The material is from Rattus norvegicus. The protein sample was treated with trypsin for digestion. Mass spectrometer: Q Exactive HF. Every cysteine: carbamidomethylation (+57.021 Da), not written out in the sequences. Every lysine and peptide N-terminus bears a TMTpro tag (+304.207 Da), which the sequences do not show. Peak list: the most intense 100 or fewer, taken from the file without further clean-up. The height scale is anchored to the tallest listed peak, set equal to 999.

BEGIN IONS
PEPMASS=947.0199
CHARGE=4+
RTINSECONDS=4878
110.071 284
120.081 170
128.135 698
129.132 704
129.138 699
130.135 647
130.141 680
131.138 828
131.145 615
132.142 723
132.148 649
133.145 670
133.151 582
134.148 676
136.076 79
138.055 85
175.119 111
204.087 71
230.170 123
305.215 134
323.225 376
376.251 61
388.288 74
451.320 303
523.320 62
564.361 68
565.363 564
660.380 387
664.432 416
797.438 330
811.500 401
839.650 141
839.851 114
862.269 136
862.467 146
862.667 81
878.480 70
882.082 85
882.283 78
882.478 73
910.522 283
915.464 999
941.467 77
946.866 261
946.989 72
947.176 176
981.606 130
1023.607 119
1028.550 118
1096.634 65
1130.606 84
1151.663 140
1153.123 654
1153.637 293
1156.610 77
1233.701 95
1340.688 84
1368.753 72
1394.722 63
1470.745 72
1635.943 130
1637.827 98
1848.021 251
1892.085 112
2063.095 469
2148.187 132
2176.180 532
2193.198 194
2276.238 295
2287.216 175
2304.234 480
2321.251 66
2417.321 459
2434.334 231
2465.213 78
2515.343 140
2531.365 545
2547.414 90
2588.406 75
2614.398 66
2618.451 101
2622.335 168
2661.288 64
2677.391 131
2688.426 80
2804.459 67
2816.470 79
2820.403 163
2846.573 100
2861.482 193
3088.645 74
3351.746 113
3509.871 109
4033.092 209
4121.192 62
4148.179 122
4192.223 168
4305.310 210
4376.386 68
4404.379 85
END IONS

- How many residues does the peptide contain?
  The peptide is 28 residues long.

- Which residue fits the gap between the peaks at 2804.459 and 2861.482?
  The observed gap, 57.023, agrees with the residue mass of glycine (G), 57.021.

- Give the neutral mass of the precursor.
  (m/z − 1.00728) × 4 = 3784.050 Da.

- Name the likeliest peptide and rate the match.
  AFHHLLQTLNRPDSELQLNTGNGLFVNK
Match confidence: 99%

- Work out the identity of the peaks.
  Imm-H: 110.071
Imm-F: 120.081
reporter ion: 128.135
reporter ion: 129.132
reporter ion: 129.138
reporter ion: 130.135
reporter ion: 130.141
reporter ion: 131.138
reporter ion: 131.145
reporter ion: 132.142
reporter ion: 132.148
reporter ion: 133.145
reporter ion: 133.151
reporter ion: 134.148
intact tag: 305.215
b1: 376.251
y1: 451.320
b2: 523.320
y2: 565.363
b3: 660.380
y3: 664.432
b4: 797.438
y4: 811.500
b20+++: 878.480
b5: 910.522
y6: 981.606
b6: 1023.607
b7: 1151.663
b17++: 1153.123
b11: 1635.943
b13: 1848.021
b17-H2O: 2287.216
b19-NH3: 2515.343
b22: 2804.459
b23: 2861.482

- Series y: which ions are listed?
  y1, y2, y3, y4 and y6.

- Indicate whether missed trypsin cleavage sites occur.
  There are none.